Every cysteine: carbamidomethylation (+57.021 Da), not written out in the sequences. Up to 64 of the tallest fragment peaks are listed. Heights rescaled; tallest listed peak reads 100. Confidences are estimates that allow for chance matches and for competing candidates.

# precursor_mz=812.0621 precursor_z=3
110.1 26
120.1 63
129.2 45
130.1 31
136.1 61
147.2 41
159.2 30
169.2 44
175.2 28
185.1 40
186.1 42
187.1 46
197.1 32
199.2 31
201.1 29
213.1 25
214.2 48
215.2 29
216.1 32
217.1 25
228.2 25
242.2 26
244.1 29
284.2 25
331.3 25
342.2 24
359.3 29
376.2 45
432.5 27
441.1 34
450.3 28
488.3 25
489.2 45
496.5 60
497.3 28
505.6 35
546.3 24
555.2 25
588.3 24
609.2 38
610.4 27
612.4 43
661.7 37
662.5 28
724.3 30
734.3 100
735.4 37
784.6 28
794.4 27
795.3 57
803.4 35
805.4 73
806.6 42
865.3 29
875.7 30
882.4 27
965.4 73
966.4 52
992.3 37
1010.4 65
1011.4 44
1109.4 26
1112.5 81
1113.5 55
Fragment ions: 110.1: imm H, 120.1: imm F, 136.1: imm Y, 147.2: y1, 228.2: y2-H2O, 342.2: y3-NH3 or b4-NH3, 359.3: y3, 505.6: b10 2+, 546.3: b11-H2O 2+, 555.2: b11 2+, 609.2: b6, 612.4: b12 2+, 661.7: b13 2+, 724.3: b7, 734.3: y6, 795.3: b8, 805.4: y7, 806.6: y7 iso1, 865.3: b9-NH3, 882.4: b9, 965.4: y8, 966.4: y8 iso1, 1010.4: b10, 1011.4: b10 iso1, 1109.4: b11, 1112.5: y9, 1113.5: y9 iso1
Proposed sequence: N(+0.98)GSVHIDASQVNVFCAPYDLVK [0.95]
Modified residues: deamidation on N1
Elemental formula: C107H164N28O35S
Calculated mass: 2433.1635 Da
Precursor mass error: +0.4 ppm
Share of listed intensity explained: 50%
Backbone bonds with an ion: 13 of 21
Observed mass: 2433.164 Da
Residues whose order the peaks leave open: N1-I6, P17-D19, L20-V21

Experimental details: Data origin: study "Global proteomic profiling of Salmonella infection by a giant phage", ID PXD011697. Sample species: Salmonella phage SPN3US. Sample details: material: cells; medium: M9CA medium with glucose. Cleavage enzyme: trypsin. What were the spectra measured on? Orbitrap Fusion Lumos. The fragment scans are low resolution (about ±0.5 m/z).